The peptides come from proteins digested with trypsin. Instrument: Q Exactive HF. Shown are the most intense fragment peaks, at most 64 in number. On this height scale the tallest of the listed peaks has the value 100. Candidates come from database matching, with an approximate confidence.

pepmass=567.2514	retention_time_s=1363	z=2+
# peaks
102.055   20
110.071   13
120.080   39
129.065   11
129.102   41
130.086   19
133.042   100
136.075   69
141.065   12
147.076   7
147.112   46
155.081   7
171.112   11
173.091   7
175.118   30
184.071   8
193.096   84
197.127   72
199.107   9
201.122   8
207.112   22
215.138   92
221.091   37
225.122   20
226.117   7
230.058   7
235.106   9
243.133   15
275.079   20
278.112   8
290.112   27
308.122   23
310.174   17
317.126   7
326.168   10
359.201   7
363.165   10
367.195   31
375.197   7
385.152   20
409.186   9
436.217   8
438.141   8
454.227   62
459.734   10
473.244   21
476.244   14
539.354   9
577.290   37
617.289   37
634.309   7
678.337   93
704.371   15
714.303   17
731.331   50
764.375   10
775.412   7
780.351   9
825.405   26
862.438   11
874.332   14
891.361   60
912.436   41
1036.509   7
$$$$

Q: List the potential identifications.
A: ELC(cam)NYSGYK (confidence 99%)

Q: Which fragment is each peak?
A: 102.055 -> a1; 129.102 -> y1-18; 130.086 -> y1-17; 133.042 -> immonium C(cam); 136.075 -> immonium Y; 147.112 -> y1; 215.138 -> a2; 225.122 -> b2-18; 243.133 -> b2; 290.112 -> internal YSG-18; 308.122 -> internal YSG; 310.174 -> y2; 367.195 -> y3; 385.152 -> b3-18; 436.217 -> y4-18; 438.141 -> internal C(cam)NY; 454.227 -> y4; 617.289 -> y5; 714.303 -> y6-17; 731.331 -> y6; 874.332 -> y7-17; 891.361 -> y7

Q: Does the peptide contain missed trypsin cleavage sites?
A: No missed sites.